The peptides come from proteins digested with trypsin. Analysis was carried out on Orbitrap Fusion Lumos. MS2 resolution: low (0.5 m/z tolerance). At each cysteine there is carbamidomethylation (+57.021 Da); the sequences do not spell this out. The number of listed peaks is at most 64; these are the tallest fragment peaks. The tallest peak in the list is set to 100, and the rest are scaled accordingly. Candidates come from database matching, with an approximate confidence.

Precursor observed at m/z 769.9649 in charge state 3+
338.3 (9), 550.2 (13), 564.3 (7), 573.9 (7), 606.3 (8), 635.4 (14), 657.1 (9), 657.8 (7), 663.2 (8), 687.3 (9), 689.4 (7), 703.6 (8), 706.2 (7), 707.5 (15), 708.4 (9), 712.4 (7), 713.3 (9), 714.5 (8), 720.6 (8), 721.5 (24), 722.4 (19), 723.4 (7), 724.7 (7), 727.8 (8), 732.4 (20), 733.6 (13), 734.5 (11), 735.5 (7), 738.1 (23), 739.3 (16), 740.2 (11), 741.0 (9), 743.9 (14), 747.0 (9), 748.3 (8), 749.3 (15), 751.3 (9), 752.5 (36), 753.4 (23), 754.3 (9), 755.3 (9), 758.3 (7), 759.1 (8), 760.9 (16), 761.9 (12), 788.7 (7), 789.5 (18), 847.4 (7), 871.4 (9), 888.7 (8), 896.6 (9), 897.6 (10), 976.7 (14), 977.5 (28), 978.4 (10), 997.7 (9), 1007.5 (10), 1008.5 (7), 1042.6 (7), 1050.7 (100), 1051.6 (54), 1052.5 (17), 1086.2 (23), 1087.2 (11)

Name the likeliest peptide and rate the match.
HAFCTDYTTGFCCHCQSR
How sure: 99%

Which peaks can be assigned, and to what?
[(550.2, "y4"), (687.3, "y5"), (847.4, "y6"), (1007.5, "y7"), (606.3, "y9²⁺"), (657.1, "y10²⁺"), (707.5, "y11²⁺"), (788.7, "y12²⁺"), (1050.7, "y16²⁺"), (1086.2, "y17²⁺"), (732.4, "b6"), (1008.5, "y7 13C")]

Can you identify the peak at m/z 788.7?
The ion y12²⁺ accounts for m/z 788.7: the last 12 residues (YTTGFCCHCQSR), charge 2+.